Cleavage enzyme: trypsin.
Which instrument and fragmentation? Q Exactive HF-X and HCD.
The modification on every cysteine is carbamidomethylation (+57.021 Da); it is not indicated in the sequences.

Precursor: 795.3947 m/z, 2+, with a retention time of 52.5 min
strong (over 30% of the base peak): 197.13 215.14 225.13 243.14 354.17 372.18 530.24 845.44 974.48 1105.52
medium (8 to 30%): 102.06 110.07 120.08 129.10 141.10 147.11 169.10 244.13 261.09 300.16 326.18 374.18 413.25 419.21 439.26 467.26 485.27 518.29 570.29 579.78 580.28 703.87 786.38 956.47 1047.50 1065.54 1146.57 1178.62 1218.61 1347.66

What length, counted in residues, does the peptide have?
The peptide is 13 residues long.

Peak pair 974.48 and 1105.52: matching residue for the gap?
That is a gap of 131.04, so it matches methionine (M) (residue mass 131.04).

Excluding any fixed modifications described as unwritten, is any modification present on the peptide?
No modification to report.

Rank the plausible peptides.
- ELELMEPTELEEK (very strong)

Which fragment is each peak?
{"102.06": "a1", "129.10": "y1-18", "147.11": "y1", "215.14": "a2", "225.13": "b2-18", "243.14": "b2", "261.09": "ME internal", "354.17": "b3-18", "372.18": "b3", "374.18": "ELM internal", "467.26": "b4-18", "518.29": "y4", "570.29": "PTELE internal", "845.44": "y7", "956.47": "y8-18", "974.48": "y8", "1105.52": "y9", "1218.61": "y10", "1347.66": "y11"}
Likely co-fragmented peptide: IADLLDKEIFEER [z=2] - b3 300.16, b4 413.25, y4 580.28, y8 1065.54, y9 1178.62